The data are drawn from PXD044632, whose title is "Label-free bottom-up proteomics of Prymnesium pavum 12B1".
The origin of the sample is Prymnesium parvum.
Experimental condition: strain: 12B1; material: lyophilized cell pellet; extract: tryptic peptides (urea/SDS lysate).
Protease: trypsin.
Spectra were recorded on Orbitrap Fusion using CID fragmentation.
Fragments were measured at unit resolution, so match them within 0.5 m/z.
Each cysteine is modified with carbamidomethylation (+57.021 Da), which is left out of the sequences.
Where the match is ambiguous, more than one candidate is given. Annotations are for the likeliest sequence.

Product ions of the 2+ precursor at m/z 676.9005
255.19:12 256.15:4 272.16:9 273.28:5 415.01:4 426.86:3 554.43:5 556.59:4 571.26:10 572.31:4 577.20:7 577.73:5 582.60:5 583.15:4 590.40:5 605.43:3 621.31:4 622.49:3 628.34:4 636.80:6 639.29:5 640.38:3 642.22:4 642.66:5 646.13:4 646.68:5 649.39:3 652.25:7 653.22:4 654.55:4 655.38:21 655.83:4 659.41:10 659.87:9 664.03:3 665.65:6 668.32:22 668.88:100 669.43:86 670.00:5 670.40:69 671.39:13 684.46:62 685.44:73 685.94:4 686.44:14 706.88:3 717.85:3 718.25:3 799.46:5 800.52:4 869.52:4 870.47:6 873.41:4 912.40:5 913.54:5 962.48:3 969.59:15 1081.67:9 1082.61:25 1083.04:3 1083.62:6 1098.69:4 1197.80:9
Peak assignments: 668.88 precursor-17^2; 669.43 b6; 684.46 y6; 255.19 y2-17; 272.16 y2; 1081.67 b10; 799.46 y7; 554.43 b5; 869.52 b8; 256.15 b2
Candidates, best first:
- RVNALDTVVIPR: 0.99
Mods: none
Chemical formula: C59H105N19O17
Precursor mass error: -5.3 ppm
Backbone bonds with an ion: 5 of 11
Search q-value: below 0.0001
Species: Prymnesium parvum